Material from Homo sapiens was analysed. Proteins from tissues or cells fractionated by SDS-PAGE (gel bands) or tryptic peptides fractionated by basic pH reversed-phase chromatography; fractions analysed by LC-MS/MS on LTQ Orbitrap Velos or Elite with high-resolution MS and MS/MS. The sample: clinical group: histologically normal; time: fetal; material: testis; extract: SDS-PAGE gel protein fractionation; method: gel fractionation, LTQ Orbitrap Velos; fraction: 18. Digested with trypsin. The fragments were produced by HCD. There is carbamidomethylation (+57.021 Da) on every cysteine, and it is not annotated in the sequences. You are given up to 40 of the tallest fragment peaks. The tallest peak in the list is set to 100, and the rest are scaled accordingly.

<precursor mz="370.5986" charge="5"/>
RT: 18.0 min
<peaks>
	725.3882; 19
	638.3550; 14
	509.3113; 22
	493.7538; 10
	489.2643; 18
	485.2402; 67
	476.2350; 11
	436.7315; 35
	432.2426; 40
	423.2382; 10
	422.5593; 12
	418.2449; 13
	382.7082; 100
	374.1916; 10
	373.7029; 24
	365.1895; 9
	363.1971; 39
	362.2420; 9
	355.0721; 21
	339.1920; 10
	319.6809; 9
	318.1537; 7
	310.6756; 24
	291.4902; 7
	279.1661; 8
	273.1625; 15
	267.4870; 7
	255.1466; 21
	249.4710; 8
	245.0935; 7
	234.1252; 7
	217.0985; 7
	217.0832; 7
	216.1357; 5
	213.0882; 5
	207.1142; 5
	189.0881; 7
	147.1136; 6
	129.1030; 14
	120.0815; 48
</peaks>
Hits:
* KKHPDASVNFSEFSKK (firm)
Error: +2.0 ppm; Bonds covered: 10 of 15; From protein: High mobility group protein B1 (HMGB1, P09429); Organism: Homo sapiens; Neutral mass: 1847.957 Da; Order not shown by the fragments: H3-A6, S14-K15
Ions assigned: y1 = 147.1136; y3 = 362.2420; y4 = 509.3113; y5 = 638.3550; y5++ = 319.6809; y6 = 725.3882; y6++ = 363.1971; y7++ = 436.7315; y7+++ = 291.4902; y8++ = 493.7538; b2++ = 129.1030; b6++ = 339.1920; b7++ = 382.7082; b8++ = 432.2426; b9++ = 489.2643; y5-H2O++ = 310.6756; y8-NH3++ = 485.2402; b7-H2O++ = 373.7029; b7-NH3++ = 374.1916; b8-H2O++ = 423.2382; internal SE-CO = 189.0881; internal PD = 213.0882; internal SK = 216.1357; internal SE = 217.0832; immonium F = 120.0815